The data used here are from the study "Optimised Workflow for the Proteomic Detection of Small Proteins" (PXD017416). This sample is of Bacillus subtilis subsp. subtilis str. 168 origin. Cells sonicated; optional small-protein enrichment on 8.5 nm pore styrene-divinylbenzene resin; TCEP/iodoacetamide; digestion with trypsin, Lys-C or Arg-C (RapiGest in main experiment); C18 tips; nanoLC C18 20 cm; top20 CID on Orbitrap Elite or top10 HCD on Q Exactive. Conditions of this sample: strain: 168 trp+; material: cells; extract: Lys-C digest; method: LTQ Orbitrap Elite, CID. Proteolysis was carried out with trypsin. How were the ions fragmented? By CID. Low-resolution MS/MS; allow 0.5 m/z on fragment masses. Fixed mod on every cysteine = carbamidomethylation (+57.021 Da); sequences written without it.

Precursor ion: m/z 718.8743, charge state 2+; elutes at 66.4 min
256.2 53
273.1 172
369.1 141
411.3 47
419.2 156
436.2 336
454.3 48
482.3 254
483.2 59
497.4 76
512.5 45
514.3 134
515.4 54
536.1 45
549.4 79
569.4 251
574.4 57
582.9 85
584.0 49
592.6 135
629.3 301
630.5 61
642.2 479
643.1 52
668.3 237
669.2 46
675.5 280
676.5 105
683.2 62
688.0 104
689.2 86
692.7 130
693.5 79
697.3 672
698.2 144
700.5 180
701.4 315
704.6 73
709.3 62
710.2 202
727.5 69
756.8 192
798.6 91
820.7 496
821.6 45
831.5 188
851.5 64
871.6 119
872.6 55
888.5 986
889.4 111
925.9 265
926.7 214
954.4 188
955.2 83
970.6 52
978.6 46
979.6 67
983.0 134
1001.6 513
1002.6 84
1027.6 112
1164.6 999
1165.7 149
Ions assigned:
mz,ion
1164.6,y10
888.5,y8
1001.6,y9
436.2,b3
569.4,y5
668.3,y6
710.2,prec-H2O++
831.5,y7
273.1,b2
419.2,b3-NH3
1165.7,y10 M+1
889.4,y8 M+1
582.9,y10++
1002.6,y9 M+1
549.4,b4
851.5,b7-NH3
256.2,b2-NH3
411.3,y3
669.2,y6 M+1
512.5,y4
Match: (+43.01)-TKYIGYVGTYTK
Posterior probability: 0.75
Next best: TK(+43.01)YIGYVGTYTK (confidence 0.15)
Localization is not certain.